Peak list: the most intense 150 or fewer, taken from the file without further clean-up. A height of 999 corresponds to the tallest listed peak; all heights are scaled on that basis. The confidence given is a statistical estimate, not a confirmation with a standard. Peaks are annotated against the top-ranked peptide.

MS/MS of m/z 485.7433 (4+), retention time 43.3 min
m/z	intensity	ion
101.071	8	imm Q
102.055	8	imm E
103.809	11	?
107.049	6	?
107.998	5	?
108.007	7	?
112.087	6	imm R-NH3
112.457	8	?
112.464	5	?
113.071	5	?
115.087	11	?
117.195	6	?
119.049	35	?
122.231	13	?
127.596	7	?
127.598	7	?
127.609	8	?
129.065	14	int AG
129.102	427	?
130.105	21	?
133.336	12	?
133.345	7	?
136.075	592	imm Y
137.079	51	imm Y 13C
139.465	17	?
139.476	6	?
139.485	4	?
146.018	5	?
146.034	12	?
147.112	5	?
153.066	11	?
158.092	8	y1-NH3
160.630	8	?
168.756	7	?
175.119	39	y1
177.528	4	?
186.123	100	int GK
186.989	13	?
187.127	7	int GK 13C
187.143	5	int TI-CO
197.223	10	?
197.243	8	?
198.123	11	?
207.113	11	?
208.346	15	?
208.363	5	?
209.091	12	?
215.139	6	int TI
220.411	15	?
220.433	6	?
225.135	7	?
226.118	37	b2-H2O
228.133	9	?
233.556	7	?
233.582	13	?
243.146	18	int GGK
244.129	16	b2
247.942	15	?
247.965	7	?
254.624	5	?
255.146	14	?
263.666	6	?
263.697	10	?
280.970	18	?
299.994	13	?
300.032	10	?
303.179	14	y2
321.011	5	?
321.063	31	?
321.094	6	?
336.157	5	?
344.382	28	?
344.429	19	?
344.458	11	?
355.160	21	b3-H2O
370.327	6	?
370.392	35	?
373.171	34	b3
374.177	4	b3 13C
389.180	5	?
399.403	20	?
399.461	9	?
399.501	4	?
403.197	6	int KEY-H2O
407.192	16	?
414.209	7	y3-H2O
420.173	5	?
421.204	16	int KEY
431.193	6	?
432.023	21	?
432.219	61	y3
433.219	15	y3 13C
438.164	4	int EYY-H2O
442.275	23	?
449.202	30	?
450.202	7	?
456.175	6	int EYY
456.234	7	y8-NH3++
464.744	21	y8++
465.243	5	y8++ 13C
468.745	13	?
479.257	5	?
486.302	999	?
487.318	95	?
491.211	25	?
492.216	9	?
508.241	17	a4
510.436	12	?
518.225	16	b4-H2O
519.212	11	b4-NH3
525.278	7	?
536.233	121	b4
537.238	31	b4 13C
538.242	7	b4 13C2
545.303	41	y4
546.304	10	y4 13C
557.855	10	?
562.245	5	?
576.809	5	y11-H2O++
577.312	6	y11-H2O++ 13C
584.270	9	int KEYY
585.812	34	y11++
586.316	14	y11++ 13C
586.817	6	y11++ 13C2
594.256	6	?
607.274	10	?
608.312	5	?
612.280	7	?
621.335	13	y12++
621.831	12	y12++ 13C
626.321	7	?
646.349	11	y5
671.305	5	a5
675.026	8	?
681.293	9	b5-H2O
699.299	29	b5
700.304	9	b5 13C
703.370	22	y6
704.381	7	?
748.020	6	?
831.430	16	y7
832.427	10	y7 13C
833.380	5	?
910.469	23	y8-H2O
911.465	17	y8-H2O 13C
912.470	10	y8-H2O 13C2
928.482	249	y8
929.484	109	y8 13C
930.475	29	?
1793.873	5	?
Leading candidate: DKEYYAGGKPQGTIEQR (0.99)
Mods: none | Chemical formula: C84H130N24O29 | Theoretical neutral mass: 1938.9436 Da

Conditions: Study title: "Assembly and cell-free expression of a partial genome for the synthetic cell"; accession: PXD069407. Experimental condition: material: cell-free expression reaction (PURE system); time: 16 h at 37 °C; extract: tryptic digest. Proteins were subjected to digestion with trypsin. Spectra from Q Exactive.